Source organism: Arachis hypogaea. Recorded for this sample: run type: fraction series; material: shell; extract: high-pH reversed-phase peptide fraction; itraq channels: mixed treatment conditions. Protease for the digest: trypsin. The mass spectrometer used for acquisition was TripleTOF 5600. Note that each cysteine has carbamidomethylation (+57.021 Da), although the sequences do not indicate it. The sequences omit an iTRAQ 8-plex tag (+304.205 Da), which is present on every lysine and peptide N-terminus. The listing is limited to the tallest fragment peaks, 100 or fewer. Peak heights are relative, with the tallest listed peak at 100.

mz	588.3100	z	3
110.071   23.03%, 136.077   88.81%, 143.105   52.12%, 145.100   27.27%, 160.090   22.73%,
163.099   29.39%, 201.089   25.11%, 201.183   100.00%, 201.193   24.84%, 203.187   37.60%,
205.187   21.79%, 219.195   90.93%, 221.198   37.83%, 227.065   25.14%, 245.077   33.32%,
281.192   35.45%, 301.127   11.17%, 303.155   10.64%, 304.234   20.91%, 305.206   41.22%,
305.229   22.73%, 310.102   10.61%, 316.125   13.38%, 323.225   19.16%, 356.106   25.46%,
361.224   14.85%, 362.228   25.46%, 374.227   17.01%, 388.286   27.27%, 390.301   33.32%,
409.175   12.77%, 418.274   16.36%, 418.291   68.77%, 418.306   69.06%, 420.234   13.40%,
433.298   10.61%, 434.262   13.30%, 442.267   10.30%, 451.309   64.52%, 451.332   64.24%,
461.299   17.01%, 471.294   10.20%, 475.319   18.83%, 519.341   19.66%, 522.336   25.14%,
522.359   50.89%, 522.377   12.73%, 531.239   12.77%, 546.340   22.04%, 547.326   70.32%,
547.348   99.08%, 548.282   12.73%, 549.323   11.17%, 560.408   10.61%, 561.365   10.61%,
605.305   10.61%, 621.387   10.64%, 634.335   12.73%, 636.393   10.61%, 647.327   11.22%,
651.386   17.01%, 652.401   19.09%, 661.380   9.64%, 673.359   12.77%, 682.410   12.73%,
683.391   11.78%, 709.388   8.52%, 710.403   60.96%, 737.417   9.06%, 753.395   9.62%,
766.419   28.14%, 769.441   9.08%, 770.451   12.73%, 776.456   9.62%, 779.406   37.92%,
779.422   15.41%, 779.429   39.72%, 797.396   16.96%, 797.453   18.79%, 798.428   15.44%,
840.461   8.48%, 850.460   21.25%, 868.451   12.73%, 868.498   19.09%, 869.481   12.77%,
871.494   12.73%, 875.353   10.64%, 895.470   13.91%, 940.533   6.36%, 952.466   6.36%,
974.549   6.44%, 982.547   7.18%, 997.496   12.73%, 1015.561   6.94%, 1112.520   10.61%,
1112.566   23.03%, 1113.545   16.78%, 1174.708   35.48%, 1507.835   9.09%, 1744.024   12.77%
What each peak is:
mz,ion
136.077,Imm-Y
390.301,a1
418.291,b1
451.309,y1
519.341,a2
522.359,y2
547.348,b2
651.386,y3
682.410,a3
710.403,b3
766.419,y4
779.422,b4-H2O
850.460,b5-H2O
868.451,b5
895.470,y5
997.496,b6
1112.520,b7
Peptide call: LEYSAEDEAK
Chance of being right: 0.99
Modifications: only the fixed ones
Formula: C63[13C]14H123N17[15N]2O27
Monoisotopic mass: 1761.9246 Da
Explained intensity: 26%
Residues whose order the peaks leave open: S4-A5